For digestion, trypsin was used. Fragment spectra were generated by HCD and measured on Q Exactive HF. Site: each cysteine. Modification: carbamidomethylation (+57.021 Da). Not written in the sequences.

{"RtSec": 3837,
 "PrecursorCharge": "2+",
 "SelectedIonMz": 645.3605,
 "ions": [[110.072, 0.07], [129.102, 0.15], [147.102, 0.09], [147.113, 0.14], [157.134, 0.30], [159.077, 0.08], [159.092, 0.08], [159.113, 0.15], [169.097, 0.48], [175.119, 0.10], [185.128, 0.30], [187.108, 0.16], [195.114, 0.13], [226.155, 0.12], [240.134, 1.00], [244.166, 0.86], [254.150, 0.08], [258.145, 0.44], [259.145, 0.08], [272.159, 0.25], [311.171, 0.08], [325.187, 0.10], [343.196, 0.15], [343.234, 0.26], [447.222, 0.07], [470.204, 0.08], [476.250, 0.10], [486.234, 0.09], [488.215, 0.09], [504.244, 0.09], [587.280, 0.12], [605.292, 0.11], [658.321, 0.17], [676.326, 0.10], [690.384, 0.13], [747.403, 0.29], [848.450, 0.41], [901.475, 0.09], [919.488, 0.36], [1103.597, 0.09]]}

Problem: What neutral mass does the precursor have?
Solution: Applying (m/z − 1.00728) × 2 yields 1288.706 Da.

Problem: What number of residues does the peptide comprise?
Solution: 13 residues.

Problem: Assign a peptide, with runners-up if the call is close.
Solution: VSALATGPSYVPK (prob. 0.99)

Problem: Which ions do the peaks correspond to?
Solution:
- 240.13: b3-H2O
- 244.17: y2
- 169.10: b2-H2O
- 258.15: b3
- 848.45: y8
- 919.49: y9
- 185.13: internal AL
- 157.13: internal AL-CO
- 747.40: y7
- 343.23: y3
- 272.16: internal SAL
- 187.11: b2
- 343.20: internal SALA
- 129.10: y1-H2O
- 159.11: a2
- 147.11: y1
- 690.38: y6
- 226.16: y2-H2O
- 901.48: y9-H2O
- 254.15: internal SAL-H2O
- 159.08: internal SA
- 447.22: internal PSYV

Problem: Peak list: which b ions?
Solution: b2 and b3.

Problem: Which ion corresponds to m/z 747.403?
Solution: m/z 747.403 is y7: the last 7 residues (GPSYVPK), charge 1+.